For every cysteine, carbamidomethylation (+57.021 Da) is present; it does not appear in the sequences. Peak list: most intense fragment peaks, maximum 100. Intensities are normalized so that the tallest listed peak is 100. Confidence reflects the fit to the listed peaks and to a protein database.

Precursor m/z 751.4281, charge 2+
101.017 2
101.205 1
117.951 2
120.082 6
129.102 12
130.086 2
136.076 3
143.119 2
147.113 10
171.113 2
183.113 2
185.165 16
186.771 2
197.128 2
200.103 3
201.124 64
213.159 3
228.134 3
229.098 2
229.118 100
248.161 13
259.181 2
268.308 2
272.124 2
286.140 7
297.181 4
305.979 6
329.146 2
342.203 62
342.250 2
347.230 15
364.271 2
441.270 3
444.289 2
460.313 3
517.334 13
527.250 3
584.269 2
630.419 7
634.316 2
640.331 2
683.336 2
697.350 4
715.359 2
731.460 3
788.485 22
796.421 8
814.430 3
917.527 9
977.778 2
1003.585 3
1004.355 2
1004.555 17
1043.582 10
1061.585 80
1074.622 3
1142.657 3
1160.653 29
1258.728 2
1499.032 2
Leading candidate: DLLVGSEGTLGIVTK (near certain)
PTMs: none
Elemental formula: C66H116N16O23
Monoisotopic mass: 1500.8399 Da
Precursor mass error: +1.1 ppm
Intensity explained: 83%
Backbone bonds with an ion: 13 of 14
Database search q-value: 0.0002
Neutral mass: 1500.842 Da
Identified fragments: 129.102 y1-H2O; 130.086 y1-NH3; 143.119 internal LG-CO; 147.113 y1; 171.113 internal LG; 185.165 internal LV-CO; 201.124 a2; 213.159 internal LV; 229.118 b2; 248.161 y2; 342.203 b3; 347.230 y3; 441.270 b4; 460.313 y4; 517.334 y5; 630.419 y6; 731.460 y7; 788.485 y8; 917.527 y9; 1004.555 y10; 1043.582 y11-H2O; 1061.585 y11; 1160.653 y12

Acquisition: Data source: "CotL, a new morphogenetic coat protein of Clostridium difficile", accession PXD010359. The sample analysed here came from Clostridioides difficile 630. Conditions of this sample: strain: 630; material: spores; extract: total spore proteins, urea 8 M. Protein cleavage by trypsin. The fragmentation method was HCD, and the measurements were made on Q Exactive HF.